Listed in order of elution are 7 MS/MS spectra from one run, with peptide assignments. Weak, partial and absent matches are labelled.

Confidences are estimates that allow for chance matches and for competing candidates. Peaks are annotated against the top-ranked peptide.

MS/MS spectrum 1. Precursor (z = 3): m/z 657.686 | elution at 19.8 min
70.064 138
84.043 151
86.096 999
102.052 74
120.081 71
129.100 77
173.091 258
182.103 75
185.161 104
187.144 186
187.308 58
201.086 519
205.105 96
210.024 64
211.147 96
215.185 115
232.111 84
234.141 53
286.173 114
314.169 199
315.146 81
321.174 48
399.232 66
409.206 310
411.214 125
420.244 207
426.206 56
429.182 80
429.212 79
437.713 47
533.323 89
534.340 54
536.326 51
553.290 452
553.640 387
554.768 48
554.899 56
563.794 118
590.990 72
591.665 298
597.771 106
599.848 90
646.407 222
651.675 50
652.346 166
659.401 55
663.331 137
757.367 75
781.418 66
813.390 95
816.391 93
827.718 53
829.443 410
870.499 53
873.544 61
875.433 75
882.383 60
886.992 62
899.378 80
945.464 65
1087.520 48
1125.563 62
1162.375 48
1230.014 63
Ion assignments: 234.141 -> y2 +SK; 321.174 -> y3 +S; 420.244 -> y4 +V; 533.323 -> y5 +I; 646.407 -> y6 +I; 873.544 -> y8 +NL; 829.443 -> y15²⁺; 590.990 -> y16³⁺ +I; 201.086 -> b2 +AE; 314.169 -> b3 +I; 663.331 -> b12²⁺; 426.206 -> b8-NH3²⁺; 597.771 -> b11-H2O²⁺; 173.091 -> a2; 286.173 -> a3; 651.675 -> parent-H2O³⁺; 232.111 -> internal CK; 70.064 -> immonium P; 84.043 -> immonium E-H2O; 86.096 -> immonium L/I
Leading candidate: AEIPPCKEETNLIIVSSK (high)
Monoisotopic mass: 1970.0394 Da
Cleavages seen: 8 of 17

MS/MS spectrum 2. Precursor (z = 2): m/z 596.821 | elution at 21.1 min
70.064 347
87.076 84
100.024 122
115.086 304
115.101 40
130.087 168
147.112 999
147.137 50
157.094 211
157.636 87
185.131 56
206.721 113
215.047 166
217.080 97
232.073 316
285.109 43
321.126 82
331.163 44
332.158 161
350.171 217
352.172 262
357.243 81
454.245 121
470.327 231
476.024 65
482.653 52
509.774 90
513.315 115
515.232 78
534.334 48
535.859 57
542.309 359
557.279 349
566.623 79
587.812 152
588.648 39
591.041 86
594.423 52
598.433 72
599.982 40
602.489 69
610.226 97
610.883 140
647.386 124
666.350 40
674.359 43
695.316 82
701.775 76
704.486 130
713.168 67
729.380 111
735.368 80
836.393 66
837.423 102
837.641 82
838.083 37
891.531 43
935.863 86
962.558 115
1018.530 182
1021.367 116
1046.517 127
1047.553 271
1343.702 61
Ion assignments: 147.112 -> y1 +K; 357.243 -> y3 +PL; 470.327 -> y4 +L; 232.073 -> b2 +AC(+57.02); 610.226 -> b6; 836.393 -> b8 +IL; 1046.517 -> b10 +PL; 130.087 -> y1-NH3; 1018.530 -> a10; 587.812 -> parent-H2O²⁺; 70.064 -> immonium P
Leading candidate: AC(+57.02)ADAVILPLK with a sodium ion in place of a proton (+21.982 Da); the site is not settled (high)

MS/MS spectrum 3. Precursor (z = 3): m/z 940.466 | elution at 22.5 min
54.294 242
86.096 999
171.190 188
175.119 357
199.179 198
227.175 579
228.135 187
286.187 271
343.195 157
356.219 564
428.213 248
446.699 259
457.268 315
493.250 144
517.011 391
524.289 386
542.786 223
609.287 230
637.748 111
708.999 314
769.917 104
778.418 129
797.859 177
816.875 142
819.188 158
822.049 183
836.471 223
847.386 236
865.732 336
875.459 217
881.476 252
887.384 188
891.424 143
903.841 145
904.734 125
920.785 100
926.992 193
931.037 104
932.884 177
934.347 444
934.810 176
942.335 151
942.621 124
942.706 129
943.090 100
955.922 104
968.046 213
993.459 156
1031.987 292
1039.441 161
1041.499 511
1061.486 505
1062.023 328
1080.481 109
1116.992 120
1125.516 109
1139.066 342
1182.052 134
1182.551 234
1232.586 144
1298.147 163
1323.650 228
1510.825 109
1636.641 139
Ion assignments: 175.119 -> y1 +R; 524.289 -> y4 +VSY; 1061.486 -> y17²⁺; 1125.516 -> y18²⁺ +Q; 1182.052 -> y19²⁺ +L; 1232.586 -> y20²⁺ +T; 227.175 -> b2 +II; 356.219 -> b3 +E; 457.268 -> b4 +T; 1116.992 -> y18-NH3²⁺; 199.179 -> a2; 343.195 -> internal TLQ; 86.096 -> immonium L/I; 1182.551 -> y19²⁺ M+1
Leading candidate: IIETLQHIVLNNQQDFHDDVSYR with a sodium ion in place of a proton (+21.982 Da); the site is not settled (low)

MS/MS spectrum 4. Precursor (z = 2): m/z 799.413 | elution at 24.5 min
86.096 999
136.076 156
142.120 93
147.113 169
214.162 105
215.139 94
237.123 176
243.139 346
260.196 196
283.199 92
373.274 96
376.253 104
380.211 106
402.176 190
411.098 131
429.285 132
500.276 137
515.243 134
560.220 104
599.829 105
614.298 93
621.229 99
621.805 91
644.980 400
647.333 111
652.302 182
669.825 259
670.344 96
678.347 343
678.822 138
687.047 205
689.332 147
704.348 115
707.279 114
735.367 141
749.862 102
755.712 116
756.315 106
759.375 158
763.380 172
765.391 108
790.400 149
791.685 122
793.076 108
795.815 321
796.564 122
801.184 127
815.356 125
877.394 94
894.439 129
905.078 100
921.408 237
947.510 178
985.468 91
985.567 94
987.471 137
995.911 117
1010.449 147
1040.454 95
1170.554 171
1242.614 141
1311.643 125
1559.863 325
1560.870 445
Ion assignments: 147.113 -> y1 +K; 260.196 -> y2 +L; 373.274 -> y3 +L; 985.468 -> y8; 1242.614 -> y11 +SGL; 621.805 -> y11²⁺; 678.347 -> y12²⁺ +I; 500.276 -> b5; 877.394 -> b8 +LPE(+37.95); 669.825 -> y12-NH3²⁺; 215.139 -> a2; 790.400 -> parent-H2O²⁺; 86.096 -> immonium L/I; 136.076 -> immonium Y
Leading candidate: LEISGLPENAYLLK with a calcium ion in place of two protons (+37.947 Da) (unlocalised) (high)

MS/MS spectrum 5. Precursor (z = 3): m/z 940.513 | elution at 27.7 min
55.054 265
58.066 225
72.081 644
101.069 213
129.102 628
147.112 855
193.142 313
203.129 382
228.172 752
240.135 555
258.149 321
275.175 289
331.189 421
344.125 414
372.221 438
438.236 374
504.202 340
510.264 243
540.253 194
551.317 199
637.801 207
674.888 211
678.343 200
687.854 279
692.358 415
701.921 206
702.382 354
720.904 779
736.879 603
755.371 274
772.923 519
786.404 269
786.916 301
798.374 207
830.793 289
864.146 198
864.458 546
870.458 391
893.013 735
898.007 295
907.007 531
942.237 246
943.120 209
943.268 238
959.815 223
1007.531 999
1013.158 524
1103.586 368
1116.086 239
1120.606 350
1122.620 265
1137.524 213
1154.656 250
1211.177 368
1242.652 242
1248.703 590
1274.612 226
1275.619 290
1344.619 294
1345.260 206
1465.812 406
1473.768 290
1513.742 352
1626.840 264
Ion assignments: 147.112 -> y1 +K; 275.175 -> y2 +Q; 438.236 -> y3 +Y; 551.317 -> y4 +L; 1007.531 -> y8; 1120.606 -> y9 +L; 1248.703 -> y10 +K; 702.382 -> b7; 1274.612 -> b12; 736.879 -> b14²⁺ +VV; 786.404 -> b15²⁺ +V; 907.007 -> b17²⁺ +KL; 129.102 -> y1-H2O; 258.149 -> y2-NH3; 1103.586 -> y9-NH3; 678.343 -> b13-H2O²⁺; 898.007 -> b17-H2O²⁺; 344.125 -> internal PDM; 72.081 -> immonium V; 1275.619 -> b12 M+1
Leading candidate: MVVALTSPRTCDVVVKLPDMILYQK (high)
Monoisotopic mass: 2818.5159 Da
Cleavages seen: 10 of 24

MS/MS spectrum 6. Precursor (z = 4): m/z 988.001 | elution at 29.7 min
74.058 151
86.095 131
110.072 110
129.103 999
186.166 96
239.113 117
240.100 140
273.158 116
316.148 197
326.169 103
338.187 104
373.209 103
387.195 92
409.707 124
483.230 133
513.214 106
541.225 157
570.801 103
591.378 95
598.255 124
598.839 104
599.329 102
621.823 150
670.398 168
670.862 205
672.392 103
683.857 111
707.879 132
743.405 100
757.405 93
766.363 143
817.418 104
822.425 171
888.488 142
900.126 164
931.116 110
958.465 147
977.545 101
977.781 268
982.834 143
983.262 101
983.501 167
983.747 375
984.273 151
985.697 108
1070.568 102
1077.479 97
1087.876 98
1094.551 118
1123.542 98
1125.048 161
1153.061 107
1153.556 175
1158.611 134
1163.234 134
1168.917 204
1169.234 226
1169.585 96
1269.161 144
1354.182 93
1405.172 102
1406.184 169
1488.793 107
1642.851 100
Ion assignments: 817.418 -> y7; 1158.611 -> y10 +VEI; 683.857 -> y12²⁺ +HA; 1153.061 -> y20²⁺; 1354.182 -> y24²⁺; 1168.917 -> y31³⁺; 316.148 -> b3 +SDL; 570.801 -> b10²⁺; 670.862 -> b12²⁺ +TV; 822.425 -> b15²⁺ +ATM; 387.195 -> y3-NH3; 958.465 -> y16-H2O²⁺; 983.501 -> parent-NH3⁴⁺; 373.209 -> internal TVAT; 541.225 -> internal TEYF; 86.095 -> immonium L/I; 110.072 -> immonium H; 983.747 -> parent-NH3⁴⁺ M+1; 1153.556 -> y20²⁺ M+1
Leading candidate: SDLKPSLYVHTVATMGVNTEYFQHAVEIQGEVQTR as its M+1 isotope (low) or SDLKPSLYVHTVATMGVN(+0.98)TEYFQHAVEIQGEVQTR (very low) or SDLKPSLYVHTVATMGVNTEYFQ(+0.98)HAVEIQGEVQTR (very low)

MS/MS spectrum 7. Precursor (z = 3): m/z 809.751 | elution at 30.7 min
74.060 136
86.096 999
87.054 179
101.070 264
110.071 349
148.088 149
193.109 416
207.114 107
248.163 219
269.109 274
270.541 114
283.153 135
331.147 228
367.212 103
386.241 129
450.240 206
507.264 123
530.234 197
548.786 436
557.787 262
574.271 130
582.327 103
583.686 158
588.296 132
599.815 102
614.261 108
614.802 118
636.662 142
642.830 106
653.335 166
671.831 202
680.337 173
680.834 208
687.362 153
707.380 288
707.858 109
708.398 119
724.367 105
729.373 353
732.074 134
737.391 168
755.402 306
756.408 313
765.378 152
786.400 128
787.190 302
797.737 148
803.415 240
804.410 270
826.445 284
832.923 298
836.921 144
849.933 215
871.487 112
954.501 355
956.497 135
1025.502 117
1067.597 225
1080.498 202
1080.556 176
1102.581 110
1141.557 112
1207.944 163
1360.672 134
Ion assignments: 74.060 -> y1²⁺ +K; 248.163 -> y2 +T; 755.402 -> y7; 826.445 -> y8 +A; 954.501 -> y9 +Q; 1067.597 -> y10 +I; 599.815 -> y11²⁺ +M; 269.109 -> b2 +HM; 729.373 -> b6; 786.400 -> b7 +G; 450.240 -> b8²⁺ +I; 507.264 -> b9²⁺ +N; 557.787 -> b10²⁺ +T; 614.802 -> b11²⁺ +N; 680.337 -> b12²⁺ +M; 367.212 -> y3-H2O; 737.391 -> y7-H2O; 548.786 -> b10-H2O²⁺; 671.831 -> b12-NH3²⁺; 803.415 -> parent-H2O³⁺; 86.096 -> immonium L/I; 87.054 -> immonium N; 101.070 -> immonium Q; 110.071 -> immonium H; 680.834 -> b12²⁺ M+1; 756.408 -> y7 M+1
Leading candidate: HMTFVIGINTNMIQAGLEAHTK as its M+1 isotope (low) or HMTFVIGINTN(+0.98)MIQAGLEAHTK (very low)
A deamidated peptide is hard to tell from a heavier isotope of the unmodified one.

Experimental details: The proteins had been digested by trypsin. These are CID spectra.